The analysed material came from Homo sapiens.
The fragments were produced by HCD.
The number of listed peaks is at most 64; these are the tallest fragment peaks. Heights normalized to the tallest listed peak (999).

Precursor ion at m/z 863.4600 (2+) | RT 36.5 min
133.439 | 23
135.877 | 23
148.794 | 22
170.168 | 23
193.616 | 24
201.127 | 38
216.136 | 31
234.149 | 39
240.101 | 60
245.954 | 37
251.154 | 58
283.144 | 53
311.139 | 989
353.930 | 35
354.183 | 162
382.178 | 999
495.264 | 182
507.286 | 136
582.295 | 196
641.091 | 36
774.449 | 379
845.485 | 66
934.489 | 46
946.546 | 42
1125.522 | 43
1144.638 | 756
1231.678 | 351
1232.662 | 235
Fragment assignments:
y2	234.149
y5	507.286
y8	774.449
y9	845.485
y12	1144.638
y13	1231.678
b2	240.101
b3	311.139
b4	382.178
b5	495.264
b6	582.295
y2-H2O	216.136
a3	283.144
a4	354.183
int(LS)	201.127
Ranking: {"[-17.0265]-QQAALSPTTAPAVSSVSK": 0.99}
Modifications: cyclisation to pyroglutamate on the N-terminus; Elemental formula: C74H124N20O27; Theoretical neutral mass: 1724.8945 Da; Share of listed intensity explained: 87%; Protein: Transcriptional repressor p66-beta (GATAD2B, Q8WXI9); Protein positions: 481-498; Organism: Homo sapiens; Precursor neutral mass: 1724.905 Da; Order not fixed by the main ion series: Q1-Q2, P7-T9, P11-V13, S14-V16, S17-K18